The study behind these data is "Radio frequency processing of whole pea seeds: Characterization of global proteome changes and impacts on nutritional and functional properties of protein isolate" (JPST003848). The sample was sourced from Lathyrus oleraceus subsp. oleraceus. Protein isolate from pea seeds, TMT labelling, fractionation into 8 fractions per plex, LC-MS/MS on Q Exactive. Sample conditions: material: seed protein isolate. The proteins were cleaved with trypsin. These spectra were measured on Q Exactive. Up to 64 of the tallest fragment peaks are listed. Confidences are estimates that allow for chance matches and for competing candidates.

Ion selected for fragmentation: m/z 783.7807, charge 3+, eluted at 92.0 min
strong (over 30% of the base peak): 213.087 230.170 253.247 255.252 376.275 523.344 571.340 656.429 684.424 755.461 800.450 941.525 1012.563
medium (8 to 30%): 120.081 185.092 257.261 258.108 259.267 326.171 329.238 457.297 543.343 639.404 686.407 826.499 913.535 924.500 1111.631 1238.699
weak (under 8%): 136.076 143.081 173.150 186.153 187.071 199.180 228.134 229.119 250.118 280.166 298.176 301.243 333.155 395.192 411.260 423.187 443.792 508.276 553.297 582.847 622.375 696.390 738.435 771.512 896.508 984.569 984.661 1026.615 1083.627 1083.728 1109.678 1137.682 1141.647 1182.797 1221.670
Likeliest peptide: [TMT6plex]-VQNIAADAVPDLLNYFK[TMT6plex] - 0.99
Modified residues: a TMT 6/10/11-plex tag on the N-terminus and a TMT 6/10/11-plex tag on K17
Molecular formula: C103[13C]8H175N23[15N]2O30
Theoretical neutral mass: 2348.3146 Da
Intensity explained: 81%
Bond coverage: 16 of 16
From protein: Aminopeptidase (KIW84_051242, A0A9D4WJM1)
Residues: 666-682
Protein's organism: Pisum sativum
Observed mass: 2348.320 Da
Fragment assignments: 376.275 = y1; 523.344 = y2; 686.407 = y3; 800.450 = y4; 913.535 = y5; 1026.615 = y6; 1141.647 = y7; 1238.699 = y8; 329.238 = b1; 457.297 = b2; 571.340 = b3; 684.424 = b4; 755.461 = b5; 826.499 = b6; 941.525 = b7; 1012.563 = b8; 1111.631 = b9; 896.508 = y5-NH3; 1221.670 = y8-NH3; 696.390 = y10-NH3++; 738.435 = b5-NH3; 924.500 = b7-NH3; 301.243 = a1; 543.343 = a3; 656.429 = a4; 984.569 = a8; 143.081 = int(AA); 185.092 = int(PD-CO); 187.071 = int(AD); 213.087 = int(PD); 228.134 = int(NI); 229.119 = int(DL); 258.108 = int(AAD); 326.171 = int(PDL); 553.297 = int(PDLLN); 120.081 = Imm-F; 136.076 = Imm-Y; 230.170 = cleaved tag